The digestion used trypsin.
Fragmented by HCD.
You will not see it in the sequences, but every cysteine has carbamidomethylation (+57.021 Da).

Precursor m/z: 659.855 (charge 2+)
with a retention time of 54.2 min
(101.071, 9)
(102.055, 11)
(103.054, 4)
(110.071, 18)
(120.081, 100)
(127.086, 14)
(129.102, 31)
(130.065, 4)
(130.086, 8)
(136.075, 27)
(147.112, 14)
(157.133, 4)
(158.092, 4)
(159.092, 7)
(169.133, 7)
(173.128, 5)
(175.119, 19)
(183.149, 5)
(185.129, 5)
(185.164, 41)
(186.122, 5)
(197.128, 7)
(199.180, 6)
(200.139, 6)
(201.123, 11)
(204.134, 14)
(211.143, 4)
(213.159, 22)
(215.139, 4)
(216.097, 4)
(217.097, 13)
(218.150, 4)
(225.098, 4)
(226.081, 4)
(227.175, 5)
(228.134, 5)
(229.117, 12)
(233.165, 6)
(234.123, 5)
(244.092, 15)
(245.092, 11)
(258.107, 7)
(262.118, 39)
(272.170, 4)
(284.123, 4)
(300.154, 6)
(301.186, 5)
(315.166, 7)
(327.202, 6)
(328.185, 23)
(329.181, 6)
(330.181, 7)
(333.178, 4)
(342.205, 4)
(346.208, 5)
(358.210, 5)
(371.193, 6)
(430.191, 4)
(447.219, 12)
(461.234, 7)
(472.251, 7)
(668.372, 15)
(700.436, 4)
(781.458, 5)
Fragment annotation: y1 +K 147.112; y2 +A 218.150; y3 +Q 346.208; y4 +D 461.234; b2 +FN 262.118; y1-H2O 129.102; y1-NH3 130.086; y2-H2O 200.139; y2-NH3 201.123; y3-NH3 329.181; b2-NH3 245.092; a2 234.123; int AAD 258.107; int ADL 300.154; int IAAD 371.193; Imm-Q 101.071; Imm-F 120.081
Best hit: FNIAADLIDQAK
Estimated confidence: good
Modified residues: none | Molecular formula: C59H95N15O19 | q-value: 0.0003 | Measured neutral mass: 1317.695 Da | Order not fixed by the main ion series: F1-N2, I3-I8